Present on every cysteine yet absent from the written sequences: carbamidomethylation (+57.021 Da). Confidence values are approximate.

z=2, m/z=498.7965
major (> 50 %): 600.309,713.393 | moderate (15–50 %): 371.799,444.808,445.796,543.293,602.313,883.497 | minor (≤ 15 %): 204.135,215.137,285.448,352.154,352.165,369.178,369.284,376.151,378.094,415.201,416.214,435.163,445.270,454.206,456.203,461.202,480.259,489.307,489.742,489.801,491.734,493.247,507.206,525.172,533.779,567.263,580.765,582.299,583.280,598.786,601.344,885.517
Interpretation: IGILGPNGAGK
Confidence: 95%
Close rivals: -
Mods: none
Chemical formula: C44H77N13O13
Theoretical neutral mass: 995.5764 Da
Mass error: +2.1 ppm
Intensity explained: 54%
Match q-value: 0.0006
Observed mass: 995.578 Da
What each peak is:
mz,ion
713.393,y8+
600.309,y7+
543.293,y6+
883.497,y10+
204.135,y2+
583.280,y7-NH3+

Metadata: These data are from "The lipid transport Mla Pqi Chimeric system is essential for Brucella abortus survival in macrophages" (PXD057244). This one is from Brucella abortus. Recorded for this sample: material: cell lysate; extract: Strep-tag affinity pull-down of MpcA (MagStrep XT beads). The proteins underwent trypsin digestion. Source instrument: timsTOF Pro.